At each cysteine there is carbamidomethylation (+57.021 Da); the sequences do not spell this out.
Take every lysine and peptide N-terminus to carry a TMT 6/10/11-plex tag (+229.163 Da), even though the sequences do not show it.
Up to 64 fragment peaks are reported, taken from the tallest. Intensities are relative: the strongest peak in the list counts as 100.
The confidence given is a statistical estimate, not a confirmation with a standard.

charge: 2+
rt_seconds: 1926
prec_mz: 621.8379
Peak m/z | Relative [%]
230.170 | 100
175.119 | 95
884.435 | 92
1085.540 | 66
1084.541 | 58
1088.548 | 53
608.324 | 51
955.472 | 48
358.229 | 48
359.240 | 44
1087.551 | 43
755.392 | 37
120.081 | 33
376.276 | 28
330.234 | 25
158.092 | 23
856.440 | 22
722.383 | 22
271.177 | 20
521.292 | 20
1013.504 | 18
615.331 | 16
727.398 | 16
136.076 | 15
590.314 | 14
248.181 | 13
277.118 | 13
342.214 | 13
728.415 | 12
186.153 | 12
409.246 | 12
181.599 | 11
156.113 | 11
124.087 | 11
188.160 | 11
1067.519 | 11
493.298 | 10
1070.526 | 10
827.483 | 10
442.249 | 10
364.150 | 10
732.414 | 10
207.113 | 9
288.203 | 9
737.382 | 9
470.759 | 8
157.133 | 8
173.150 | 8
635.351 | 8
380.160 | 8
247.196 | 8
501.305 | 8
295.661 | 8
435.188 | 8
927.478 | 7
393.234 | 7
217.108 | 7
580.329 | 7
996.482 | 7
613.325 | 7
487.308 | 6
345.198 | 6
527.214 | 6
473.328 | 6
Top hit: QYSFEALR
How sure: 99%
Modifications: only the fixed ones | Calculated mass: 1241.6607 Da | Precursor error: +0.4 ppm | Cleavages seen: 7 of 7 | Taxon: Rattus norvegicus | Observed mass: 1241.661 Da | Order taken from the database: none
Fragment matches: 120.081 imm(F), 136.076 imm(Y), 158.092 y1-NH3+, 175.119 y1+, 230.170 cleaved tag, 271.177 y2-NH3+, 277.118 FE internal, 288.203 y2+, 330.234 a1+, 342.214 y3-NH3+, 358.229 b1+, 359.240 y3+, 364.150 SFE internal, 435.188 SFEA internal, 493.298 a2+, 521.292 b2+, 527.214 YSFE internal, 580.329 a3+, 590.314 b3-H2O+, 608.324 b3+, 613.325 prec-NH3++, 635.351 y5+, 722.383 y6+, 727.398 a4+, 737.382 b4-H2O+, 755.392 b4+, 856.440 a5+, 884.435 b5+, 927.478 a6+, 955.472 b6+

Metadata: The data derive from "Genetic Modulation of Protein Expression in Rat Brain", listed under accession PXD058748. Sampled organism(s): Rattus norvegicus. Experimental condition: material: whole brain. Digestion: trypsin. The spectra come from Orbitrap Fusion, and fragmentation was by HCD.